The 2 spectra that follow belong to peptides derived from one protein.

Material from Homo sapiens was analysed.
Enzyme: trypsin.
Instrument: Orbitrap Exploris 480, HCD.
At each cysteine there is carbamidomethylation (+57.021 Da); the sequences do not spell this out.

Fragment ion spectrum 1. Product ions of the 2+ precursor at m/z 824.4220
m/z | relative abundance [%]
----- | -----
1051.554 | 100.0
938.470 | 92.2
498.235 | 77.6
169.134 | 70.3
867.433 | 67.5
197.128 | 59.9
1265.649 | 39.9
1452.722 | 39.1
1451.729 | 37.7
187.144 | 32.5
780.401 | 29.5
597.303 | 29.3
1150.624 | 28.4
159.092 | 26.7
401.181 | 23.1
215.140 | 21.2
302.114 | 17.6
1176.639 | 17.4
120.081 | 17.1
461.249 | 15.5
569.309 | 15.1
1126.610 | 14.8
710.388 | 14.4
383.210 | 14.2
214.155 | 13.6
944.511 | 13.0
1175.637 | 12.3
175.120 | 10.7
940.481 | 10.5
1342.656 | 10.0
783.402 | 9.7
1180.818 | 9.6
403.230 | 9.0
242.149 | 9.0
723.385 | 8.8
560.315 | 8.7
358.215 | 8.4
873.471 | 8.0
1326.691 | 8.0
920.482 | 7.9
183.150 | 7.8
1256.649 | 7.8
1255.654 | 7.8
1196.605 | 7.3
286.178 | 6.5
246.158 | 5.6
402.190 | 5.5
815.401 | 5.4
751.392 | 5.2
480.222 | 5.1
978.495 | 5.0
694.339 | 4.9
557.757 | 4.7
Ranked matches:
1) PVWDVLASGYVSGAAR (highly likely, 90%)
Matched peaks: y11 1051.554, y10 938.470, b4 498.235, a2 169.134, y9 867.433, b2 197.128, y13 1265.649, y14 M+1 1452.722, y14 1451.729, y8 780.401, b5 597.303, y12 1150.624, imm W 159.092, int. VWD 401.181, int. WD 302.114, y5 461.249, a5 569.309, b6 710.388, b3 383.210, y1 175.120, y7 723.385, y6 560.315, y2 246.158, b4-H2O 480.222

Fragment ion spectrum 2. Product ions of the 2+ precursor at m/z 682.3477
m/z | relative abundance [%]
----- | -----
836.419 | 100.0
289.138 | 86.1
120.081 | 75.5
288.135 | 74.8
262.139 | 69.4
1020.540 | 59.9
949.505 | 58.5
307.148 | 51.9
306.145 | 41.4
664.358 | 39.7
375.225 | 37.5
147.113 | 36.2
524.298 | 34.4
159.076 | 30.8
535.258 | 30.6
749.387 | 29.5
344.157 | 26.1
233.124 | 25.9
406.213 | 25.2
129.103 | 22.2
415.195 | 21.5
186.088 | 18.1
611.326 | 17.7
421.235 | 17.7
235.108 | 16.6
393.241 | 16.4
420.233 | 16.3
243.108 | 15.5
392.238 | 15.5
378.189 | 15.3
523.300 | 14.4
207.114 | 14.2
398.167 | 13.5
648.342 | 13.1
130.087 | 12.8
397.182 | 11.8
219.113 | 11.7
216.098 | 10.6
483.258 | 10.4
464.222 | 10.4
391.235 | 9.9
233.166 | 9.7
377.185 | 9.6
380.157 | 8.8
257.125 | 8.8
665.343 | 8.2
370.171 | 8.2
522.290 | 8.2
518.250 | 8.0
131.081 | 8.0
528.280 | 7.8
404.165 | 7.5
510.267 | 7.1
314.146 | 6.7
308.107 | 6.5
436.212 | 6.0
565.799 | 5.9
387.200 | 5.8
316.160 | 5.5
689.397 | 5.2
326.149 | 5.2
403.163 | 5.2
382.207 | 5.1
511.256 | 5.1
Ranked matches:
1) TGGQALSTLECVK (almost certain, 99%)
Matched peaks: y7 836.419, y9 1020.540, y8 949.505, y1 147.113, b2 159.076, y4 535.258, y6 749.387, b4 344.157, y3 406.213, y1-H2O 129.103, b5 415.195, int. GGQ 243.108, b5-NH3 398.167, y5 648.342, y1-NH3 130.087, b5-H2O 397.182, b3 216.098, int. GQA 257.125, a2 131.081, b6 528.280, b6-H2O 510.267, int. GGQA 314.146, y10-H2O(2+) 565.799, a5 387.200, a4 316.160, b4-H2O 326.149, int. LEC 403.163, b6-NH3 511.256

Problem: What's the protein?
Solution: Epiplakin (EPPK1, P58107).